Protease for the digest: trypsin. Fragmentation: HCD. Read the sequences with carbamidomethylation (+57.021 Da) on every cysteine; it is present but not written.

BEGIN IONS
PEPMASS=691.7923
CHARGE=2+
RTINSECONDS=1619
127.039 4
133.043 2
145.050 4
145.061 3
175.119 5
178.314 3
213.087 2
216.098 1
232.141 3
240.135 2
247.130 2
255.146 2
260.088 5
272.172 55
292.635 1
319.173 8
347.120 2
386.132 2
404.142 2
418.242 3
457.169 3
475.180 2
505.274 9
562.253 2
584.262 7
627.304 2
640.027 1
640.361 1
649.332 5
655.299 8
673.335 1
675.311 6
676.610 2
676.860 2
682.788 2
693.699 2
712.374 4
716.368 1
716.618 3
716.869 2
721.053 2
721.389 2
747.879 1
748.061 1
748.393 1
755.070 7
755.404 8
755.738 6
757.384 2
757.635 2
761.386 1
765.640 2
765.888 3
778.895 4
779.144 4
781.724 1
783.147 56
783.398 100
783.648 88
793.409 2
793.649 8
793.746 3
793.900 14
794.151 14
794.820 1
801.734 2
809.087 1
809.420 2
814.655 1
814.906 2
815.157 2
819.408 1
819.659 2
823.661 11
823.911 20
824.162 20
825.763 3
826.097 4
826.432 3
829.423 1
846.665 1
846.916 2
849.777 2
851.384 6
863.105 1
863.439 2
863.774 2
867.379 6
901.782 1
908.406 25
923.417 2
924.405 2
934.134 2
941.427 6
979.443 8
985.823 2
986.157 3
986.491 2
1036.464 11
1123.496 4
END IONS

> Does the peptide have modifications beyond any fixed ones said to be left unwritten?
No, there is none to report.

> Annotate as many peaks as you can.
y1 +R = 175.119, y2 +G = 232.141, y3 +S = 319.173, y4 +V = 418.242, y5 +S = 505.274, y7 +CW = 851.384, y8 +G = 908.406, y9 +A = 979.443, y10 +G = 1036.464, y11 +S = 1123.496, y11^2 = 562.253, b2 +SG = 145.061, b3 +D = 260.088, b4 +S = 347.120, b5 +G = 404.142, b6 +A = 475.180, b5-H2O = 386.132, b6-H2O = 457.169, p-H2O^2 = 682.788, C(cam) immonium = 133.043

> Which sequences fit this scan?
SGDSGAGCWSVSGR, 99%

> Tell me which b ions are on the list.
b2, b3, b4, b5 and b6.

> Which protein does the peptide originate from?
Tripeptidyl-peptidase 1 (TPP1, O14773), residues 358 to 371.